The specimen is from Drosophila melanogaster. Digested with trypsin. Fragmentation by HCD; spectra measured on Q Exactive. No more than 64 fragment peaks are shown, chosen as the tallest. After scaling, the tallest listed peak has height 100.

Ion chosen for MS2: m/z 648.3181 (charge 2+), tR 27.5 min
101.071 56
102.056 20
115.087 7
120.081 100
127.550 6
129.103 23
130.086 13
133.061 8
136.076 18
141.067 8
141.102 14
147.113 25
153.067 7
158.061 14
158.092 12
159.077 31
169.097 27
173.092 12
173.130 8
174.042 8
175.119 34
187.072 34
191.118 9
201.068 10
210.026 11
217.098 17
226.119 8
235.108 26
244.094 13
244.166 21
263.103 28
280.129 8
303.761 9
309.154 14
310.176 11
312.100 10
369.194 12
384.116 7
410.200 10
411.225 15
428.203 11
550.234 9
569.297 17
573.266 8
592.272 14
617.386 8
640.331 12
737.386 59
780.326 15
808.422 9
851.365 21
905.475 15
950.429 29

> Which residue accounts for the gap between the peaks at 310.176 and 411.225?
The interval measures 101.049 and matches threonine (T), residue mass 101.048.

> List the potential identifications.
FDQPAPAGTTYK
Estimated confidence: near certain, 99%

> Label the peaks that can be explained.
101.071 [imm Q], 120.081 [imm F], 129.103 [y1-18], 130.086 [y1-17], 136.076 [imm Y], 147.113 [y1], 226.119 [internal PAG], 235.108 [a2], 263.103 [b2], 310.176 [y2], 369.194 [y7(2+)], 411.225 [y3], 569.297 [y5], 640.331 [y6], 737.386 [y7], 808.422 [y8], 905.475 [y9]

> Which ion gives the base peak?
m/z 120.081 is imm F: the immonium ion of phenylalanine.

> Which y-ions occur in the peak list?
y1, y2, y3, y5, y6, y7, y8 and y9.

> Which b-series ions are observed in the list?
b2.

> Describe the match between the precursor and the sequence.
The m/z should be 648.3170 in theory, so the error is +1.8 ppm.